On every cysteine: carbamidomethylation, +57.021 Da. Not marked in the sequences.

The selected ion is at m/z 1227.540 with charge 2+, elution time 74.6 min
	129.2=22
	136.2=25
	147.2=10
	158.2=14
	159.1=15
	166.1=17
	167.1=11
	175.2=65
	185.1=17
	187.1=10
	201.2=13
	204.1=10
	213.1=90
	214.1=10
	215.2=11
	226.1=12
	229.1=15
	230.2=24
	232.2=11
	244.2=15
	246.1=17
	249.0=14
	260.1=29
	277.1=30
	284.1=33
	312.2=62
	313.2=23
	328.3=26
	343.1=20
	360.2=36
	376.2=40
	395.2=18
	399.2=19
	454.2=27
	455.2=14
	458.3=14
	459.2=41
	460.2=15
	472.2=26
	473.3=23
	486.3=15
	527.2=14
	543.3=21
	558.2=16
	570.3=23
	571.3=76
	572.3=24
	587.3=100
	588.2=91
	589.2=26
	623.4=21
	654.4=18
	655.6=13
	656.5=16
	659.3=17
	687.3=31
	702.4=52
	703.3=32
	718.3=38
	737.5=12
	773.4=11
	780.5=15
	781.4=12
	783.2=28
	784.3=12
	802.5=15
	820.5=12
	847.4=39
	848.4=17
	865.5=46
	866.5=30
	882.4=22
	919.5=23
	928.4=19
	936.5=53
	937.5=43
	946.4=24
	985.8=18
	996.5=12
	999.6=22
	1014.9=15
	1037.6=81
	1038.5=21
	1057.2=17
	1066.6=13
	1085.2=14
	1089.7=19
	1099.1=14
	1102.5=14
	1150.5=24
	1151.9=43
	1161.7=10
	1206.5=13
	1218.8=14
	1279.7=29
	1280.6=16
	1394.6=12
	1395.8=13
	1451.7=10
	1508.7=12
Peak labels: 136.2 -> Y immonium, 158.2 -> y1-NH3+, 175.2 -> y1+, 229.1 -> y2-NH3+, 232.2 -> a3+, 246.1 -> y2+, 260.1 -> b3+, 360.2 -> y3+, 454.2 -> b5-H2O+, 472.2 -> b5+, 473.3 -> y4+, 543.3 -> a6+, 570.3 -> y5-NH3+, 571.3 -> b6+, 572.3 -> b6+ 13C, 587.3 -> y5+, 702.4 -> y6+, 718.3 -> b7+, 847.4 -> b8+, 848.4 -> b8+ 13C, 865.5 -> y7+, 866.5 -> y7+ 13C, 919.5 -> y8-NH3+, 928.4 -> b9-H2O+, 936.5 -> y8+, 946.4 -> b9+, 1037.6 -> y9+, 1038.5 -> y9+ 13C, 1150.5 -> y10+, 1218.8 -> prec-H2O++, 1279.7 -> y11+, 1280.6 -> y11+ 13C, 1394.6 -> y12+, 1395.8 -> y12+ 13C, 1451.7 -> y13+, 1508.7 -> y14+
Ranked matches:
1. SGDPDVM[+15.9949]EVGGDELTAYDNLNAR (0.99)
Formula: C100H156N28O42S | Monoisotopic mass: 2453.0653 Da | Explained intensity: 45% | Bonds covered: 19 of 22 | Source protein: Threonine--tRNA ligase (thrS, A0QWG2) | Location: 168-190 | Taxon: Mycolicibacterium smegmatis | Measured neutral mass: 2453.065 Da | Order taken from the database: S1-D3, P4-D5

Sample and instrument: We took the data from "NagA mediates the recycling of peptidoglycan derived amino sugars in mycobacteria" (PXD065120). The material is from Mycolicibacterium smegmatis. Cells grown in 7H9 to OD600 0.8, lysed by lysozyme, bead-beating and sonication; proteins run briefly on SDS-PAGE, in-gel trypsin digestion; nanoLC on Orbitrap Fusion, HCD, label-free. Sample details: material: whole cells; medium: Middlebrook 7H9; time: mid-exponential phase (OD600 0.8); genotype: wild type. Digest: trypsin. Instrument used: Orbitrap Fusion. The fragment scans are low resolution (about ±0.5 m/z).